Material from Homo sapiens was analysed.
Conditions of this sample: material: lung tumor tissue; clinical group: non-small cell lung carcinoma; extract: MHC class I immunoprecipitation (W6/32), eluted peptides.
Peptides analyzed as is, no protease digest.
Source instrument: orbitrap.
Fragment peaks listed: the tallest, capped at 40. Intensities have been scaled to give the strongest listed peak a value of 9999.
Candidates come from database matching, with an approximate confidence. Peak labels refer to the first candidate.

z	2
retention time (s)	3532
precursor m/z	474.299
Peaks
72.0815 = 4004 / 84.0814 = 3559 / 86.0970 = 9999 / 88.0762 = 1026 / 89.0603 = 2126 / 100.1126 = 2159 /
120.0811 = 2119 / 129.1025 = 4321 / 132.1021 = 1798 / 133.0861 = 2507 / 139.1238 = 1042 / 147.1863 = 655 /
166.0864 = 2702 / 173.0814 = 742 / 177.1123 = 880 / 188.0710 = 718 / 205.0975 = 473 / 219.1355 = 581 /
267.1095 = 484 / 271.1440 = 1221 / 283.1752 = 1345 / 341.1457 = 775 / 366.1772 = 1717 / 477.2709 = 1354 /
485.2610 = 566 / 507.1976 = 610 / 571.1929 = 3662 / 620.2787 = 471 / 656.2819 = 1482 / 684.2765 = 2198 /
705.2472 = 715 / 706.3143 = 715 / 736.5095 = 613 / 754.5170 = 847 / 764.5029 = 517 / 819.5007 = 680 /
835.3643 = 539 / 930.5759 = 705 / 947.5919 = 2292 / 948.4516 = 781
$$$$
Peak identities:
  166.0864 y1
  477.2709 y4
  819.5007 y7
  764.5029 b7-H2O
  947.5919 precursor
  84.0814 imm. K-NH3
  86.0970 imm. L/I
  120.0811 imm. F
Best hit: KTLKPTLF
Confidence in the match: probable
Could also be: none in contention
Theoretical neutral mass: 946.5852 Da | Intensity explained: 35% | Bond coverage: 3 of 7 | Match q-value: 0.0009 | Protein: Long-chain-fatty-acid--CoA ligase 5 (ACSL5, Q9ULC5) | Order not fixed by the main ion series: T2-K4, P5-L7